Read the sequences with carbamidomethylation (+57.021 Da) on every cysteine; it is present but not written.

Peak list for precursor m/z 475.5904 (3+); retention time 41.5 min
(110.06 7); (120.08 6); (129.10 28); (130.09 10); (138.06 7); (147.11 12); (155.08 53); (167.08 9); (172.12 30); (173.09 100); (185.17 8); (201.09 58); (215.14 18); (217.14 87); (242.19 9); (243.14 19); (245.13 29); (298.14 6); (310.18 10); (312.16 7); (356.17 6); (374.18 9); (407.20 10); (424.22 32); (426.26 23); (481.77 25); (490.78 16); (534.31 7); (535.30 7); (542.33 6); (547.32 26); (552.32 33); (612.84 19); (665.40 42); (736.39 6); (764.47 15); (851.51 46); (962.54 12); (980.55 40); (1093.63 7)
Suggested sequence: AEMLESVIKNYK - 99%
Formula: C63H105N15O20S; Calculated mass: 1423.7381 Da; Bonds covered: 10 of 11; Neutral mass: 1423.749 Da; Order not shown by the fragments: A1-E2
Peak identities: y_1-H2O (129.10), y_1-NH3 (130.09), y_1 (147.11), a_2 (173.09), b_2 (201.09), LE-CO internal (215.14), ML-CO internal (217.14), IK internal (242.19), LE internal (243.14), ML internal (245.13), y_2 (310.18), EML-H2O internal (356.17), EML internal (374.18), y_3-NH3 (407.20), y_3 (424.22), y_7++ (426.26), y_8-H2O++ (481.77), y_8++ (490.78), y_4-H2O (534.31), y_4-NH3 (535.30), y_9++ (547.32), y_4 (552.32), y_10++ (612.84), y_5 (665.40), y_6 (764.47), y_7 (851.51), y_8-H2O (962.54), y_8 (980.55), y_9 (1093.63)

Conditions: Organism: Homo sapiens. Digestion protease: trypsin. The experiment used HCD for fragmentation.